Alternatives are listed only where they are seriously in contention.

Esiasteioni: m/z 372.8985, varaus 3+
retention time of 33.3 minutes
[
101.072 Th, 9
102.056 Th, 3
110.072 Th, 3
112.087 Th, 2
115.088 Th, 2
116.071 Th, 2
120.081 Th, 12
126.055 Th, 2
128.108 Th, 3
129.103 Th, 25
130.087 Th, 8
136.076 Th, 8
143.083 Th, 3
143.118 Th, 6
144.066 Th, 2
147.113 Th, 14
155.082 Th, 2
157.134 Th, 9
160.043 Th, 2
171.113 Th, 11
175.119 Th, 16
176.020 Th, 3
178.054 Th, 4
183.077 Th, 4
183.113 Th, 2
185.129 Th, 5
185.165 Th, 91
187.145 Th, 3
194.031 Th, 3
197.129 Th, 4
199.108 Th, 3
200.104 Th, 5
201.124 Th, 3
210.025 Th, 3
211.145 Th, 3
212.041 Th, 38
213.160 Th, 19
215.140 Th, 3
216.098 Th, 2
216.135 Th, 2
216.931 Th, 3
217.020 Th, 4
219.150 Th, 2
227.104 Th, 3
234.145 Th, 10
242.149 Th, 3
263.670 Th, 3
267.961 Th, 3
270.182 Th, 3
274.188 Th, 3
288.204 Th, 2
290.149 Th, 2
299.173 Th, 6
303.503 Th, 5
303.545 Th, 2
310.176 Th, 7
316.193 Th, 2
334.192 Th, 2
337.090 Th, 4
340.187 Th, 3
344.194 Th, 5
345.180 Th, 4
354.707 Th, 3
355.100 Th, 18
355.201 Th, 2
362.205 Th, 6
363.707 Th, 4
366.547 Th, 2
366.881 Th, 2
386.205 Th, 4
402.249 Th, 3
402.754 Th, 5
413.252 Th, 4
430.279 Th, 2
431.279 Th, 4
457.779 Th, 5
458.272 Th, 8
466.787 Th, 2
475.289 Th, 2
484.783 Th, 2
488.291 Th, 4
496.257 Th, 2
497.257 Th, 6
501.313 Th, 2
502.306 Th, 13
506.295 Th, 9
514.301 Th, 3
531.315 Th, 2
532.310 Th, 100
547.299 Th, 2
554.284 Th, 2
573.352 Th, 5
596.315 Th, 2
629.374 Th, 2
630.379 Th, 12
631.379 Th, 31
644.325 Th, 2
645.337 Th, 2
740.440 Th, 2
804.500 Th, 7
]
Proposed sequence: LAQGLKPVYK, highly likely
Modifications: none
Formula: C53H89N13O13
Calculated mass: 1115.6703 Da
Error: +3.0 ppm
Explained intensity: 19%
Bond coverage: 6 of 9
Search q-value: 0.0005
Observed mass: 1115.674 Da
Order not shown by the fragments: G4-K6, P7-V8
Fragment ions: 101.072: imm. Q, 129.103: y1-H2O, 130.087: y1-NH3, 136.076: imm. Y, 147.113: y1, 157.134: a2, 185.129: b2, 310.176: y2, 402.754: y7 2+, 458.272: y8-NH3 2+, 466.787: y8 2+, 488.291: y4-H2O, 502.306: y9 2+, 506.295: y4, 804.500: y7

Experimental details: The sample derives from Cohnella sp. Experimental condition: strain: 56 VKM B-36720; genome: JAZDQE000000000; material: culture supernatant (secretome); extract: in-gel tryptic digest. Proteolytic enzyme: trypsin. Instrument: Q Exactive HF; fragmentation: HCD.